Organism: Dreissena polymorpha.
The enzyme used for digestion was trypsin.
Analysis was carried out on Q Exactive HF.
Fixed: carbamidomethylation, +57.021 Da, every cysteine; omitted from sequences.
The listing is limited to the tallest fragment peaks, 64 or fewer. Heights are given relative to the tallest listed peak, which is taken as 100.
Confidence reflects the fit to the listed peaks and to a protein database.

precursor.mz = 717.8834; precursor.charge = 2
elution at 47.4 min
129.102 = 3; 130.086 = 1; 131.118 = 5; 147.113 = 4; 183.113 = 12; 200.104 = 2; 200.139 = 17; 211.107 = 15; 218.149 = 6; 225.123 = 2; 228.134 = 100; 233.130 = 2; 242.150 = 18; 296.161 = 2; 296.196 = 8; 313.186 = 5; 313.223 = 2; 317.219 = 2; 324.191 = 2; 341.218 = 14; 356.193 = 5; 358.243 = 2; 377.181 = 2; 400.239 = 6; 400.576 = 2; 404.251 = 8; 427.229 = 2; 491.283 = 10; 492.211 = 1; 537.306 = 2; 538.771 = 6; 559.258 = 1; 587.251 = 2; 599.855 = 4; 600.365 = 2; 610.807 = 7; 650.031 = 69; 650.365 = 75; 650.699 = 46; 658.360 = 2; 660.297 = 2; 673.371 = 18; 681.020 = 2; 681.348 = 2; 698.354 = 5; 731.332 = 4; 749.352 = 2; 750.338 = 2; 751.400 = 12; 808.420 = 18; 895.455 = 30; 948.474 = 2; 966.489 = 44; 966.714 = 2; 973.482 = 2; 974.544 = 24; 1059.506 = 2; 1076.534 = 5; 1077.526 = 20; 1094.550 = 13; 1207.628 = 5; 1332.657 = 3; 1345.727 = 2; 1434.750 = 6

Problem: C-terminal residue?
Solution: It is lysine (K).

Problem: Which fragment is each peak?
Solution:
y(1) 147.113
y(2) 218.149
y(3) 317.219
y(4) 404.251
y(5) 491.283
y(7) 751.400
y(8) 808.420
y(9) 895.455
y(10) 966.489
y(11) 1094.550
y(12) 1207.628
b(2) 228.134
b(3) 341.218
y(1)-18 129.102
y(1)-17 130.086
y(10)-18 948.474
y(11)-18 1076.534
y(11)-17 1077.526
y(11)-18^2 538.771
b(2)-17 211.107
b(3)-17 324.191
a(2) 200.139
a(3) 313.223
int QA 200.104
int IQ 242.150
int IQA 313.186
int NIQ 356.193
int NIQA 427.229

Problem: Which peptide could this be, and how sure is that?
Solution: LNIQASGPYSSVAK, 99%

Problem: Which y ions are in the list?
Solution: y1, y2, y3, y4, y5, y7, y8, y9, y10, y11 and y12.

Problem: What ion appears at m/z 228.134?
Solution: That peak, m/z 228.134, is b(2): the first 2 residues (LN), charge 1+.